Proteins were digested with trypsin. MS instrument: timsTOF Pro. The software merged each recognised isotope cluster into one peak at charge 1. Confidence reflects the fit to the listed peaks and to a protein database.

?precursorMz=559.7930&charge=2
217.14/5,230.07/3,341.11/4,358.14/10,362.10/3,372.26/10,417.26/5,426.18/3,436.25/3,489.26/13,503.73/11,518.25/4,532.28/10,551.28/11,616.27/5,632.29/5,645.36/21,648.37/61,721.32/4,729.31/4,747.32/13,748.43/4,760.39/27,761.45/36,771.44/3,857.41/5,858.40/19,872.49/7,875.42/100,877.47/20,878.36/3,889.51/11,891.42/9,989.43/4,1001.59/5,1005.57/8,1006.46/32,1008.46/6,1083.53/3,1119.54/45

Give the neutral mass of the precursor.
A neutral mass of 1117.571 Da follows from (m/z − 1.00728) × 2.

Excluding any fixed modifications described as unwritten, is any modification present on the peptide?
No, there is none to report.

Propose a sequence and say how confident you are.
* DNQIFEKPK, 99%

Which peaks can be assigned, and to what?
875.42 → b(7)
648.37 → y(5)
761.45 → y(6)
858.40 → b(7)-NH3
747.32 → b(6)
889.51 → y(7)
551.28 → prec-NH3++
358.14 → b(3)
372.26 → y(3)
872.49 → y(7)-NH3
857.41 → b(7)-H2O
341.11 → b(3)-NH3
729.31 → b(6)-H2O
436.25 → y(7)-H2O++
230.07 → b(2)

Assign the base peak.
m/z 875.42 corresponds to b(7), i.e. the first 7 residues (DNQIFEK), charge 1+.